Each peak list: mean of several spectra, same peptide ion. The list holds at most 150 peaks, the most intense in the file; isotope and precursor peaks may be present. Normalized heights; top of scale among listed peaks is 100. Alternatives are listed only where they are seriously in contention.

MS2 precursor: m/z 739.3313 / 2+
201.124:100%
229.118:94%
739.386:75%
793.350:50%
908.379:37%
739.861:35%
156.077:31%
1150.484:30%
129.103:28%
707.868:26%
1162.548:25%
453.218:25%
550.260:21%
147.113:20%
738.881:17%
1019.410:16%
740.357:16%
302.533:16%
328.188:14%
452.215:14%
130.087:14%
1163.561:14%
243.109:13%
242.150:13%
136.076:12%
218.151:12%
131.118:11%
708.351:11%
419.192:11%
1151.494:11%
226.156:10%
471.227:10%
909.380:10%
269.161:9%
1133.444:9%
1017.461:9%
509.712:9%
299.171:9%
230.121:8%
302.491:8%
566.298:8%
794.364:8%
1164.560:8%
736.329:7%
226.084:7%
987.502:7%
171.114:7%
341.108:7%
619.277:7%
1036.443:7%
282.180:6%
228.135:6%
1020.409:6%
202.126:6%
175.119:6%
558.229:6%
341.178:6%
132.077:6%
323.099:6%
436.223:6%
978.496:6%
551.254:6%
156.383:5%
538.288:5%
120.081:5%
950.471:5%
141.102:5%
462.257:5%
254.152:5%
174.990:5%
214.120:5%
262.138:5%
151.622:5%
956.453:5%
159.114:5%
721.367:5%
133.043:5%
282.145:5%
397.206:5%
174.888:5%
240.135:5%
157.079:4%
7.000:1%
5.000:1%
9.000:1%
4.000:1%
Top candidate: DLVNQDGGENW(diox)AK - 99%
Modifications: dioxidation on W11
Elemental formula: C61H92N18O25
Calculated mass: 1476.6481 Da
From protein: Fumarate reductase flavoprotein subunit (frdA, P00363)
Location: 439-451
Stretches of unproven order: D1-L2, G8-E9
Labelled peaks: y1-H2O (129.103) | y1-NH3 (130.087) | y1 (147.113) | a2 (201.124) | a2 M+1 (202.126) | int. VN (214.120) | y2 (218.151) | b2 (229.118) | b2 M+1 (230.121) | int. NQ (243.109) | b3 (328.188) | y3-NH3 (419.192) | y3 (436.223) | y9-H2O 2+ (509.712) | y4 (550.260) | y6 (736.329) | y7 (793.350) | y7 M+1 (794.364) | y8 (908.379) | y8 M+1 (909.380) | y9-NH3 (1019.410) | y9-NH3 M+1 (1020.409) | y9 (1036.443) | y10-NH3 (1133.444) | y10 (1150.484) | y10 M+1 (1151.494)

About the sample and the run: The origin of the sample is Escherichia coli. Fragmentation was done with HCD.